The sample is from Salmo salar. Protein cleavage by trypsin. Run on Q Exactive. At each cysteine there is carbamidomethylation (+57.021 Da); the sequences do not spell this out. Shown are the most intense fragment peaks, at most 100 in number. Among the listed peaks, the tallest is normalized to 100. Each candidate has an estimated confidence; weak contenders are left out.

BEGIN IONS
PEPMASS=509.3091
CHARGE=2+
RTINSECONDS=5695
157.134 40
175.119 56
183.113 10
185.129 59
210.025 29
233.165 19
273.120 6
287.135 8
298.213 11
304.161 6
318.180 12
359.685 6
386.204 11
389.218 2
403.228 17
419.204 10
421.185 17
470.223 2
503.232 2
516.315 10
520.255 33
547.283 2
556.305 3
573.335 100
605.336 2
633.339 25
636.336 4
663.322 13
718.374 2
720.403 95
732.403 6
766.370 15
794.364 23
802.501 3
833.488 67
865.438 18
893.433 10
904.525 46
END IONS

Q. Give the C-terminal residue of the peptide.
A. That is arginine (R).

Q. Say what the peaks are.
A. y5 (573.335); y6 (720.403); y7 (833.488); b2 (185.129); y1 (175.119); y8 (904.525); a2 (157.134); y3 (403.228); int. LFG (318.180); y3-NH3 (386.204); b3 (298.213); y4 (516.315); y2-NH3 (287.135); y2 (304.161); y5-NH3 (556.305); int. ALFG (389.218)

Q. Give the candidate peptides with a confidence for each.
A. IALFGIVER
Confidence: confident

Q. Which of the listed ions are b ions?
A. b2 and b3.